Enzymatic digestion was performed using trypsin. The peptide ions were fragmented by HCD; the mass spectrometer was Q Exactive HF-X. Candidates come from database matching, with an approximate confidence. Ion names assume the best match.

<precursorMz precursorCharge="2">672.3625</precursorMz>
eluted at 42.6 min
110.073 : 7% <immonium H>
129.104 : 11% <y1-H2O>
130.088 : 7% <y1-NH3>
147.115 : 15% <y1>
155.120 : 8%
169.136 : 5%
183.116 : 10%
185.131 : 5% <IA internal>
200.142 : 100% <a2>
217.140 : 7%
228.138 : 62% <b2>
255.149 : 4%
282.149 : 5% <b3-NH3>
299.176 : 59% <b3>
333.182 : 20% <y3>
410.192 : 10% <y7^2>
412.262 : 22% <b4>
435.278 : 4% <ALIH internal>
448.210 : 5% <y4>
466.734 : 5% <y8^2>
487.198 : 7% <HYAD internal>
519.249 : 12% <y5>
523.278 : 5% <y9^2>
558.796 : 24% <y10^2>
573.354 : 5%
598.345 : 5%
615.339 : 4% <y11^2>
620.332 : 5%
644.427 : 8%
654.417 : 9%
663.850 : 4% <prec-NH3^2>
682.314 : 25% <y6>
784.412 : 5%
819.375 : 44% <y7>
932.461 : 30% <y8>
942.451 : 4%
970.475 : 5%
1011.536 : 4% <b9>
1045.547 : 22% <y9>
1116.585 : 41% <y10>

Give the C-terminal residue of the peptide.
Lysine, i.e. K.

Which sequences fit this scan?
  NIALIHYADGEK: 99%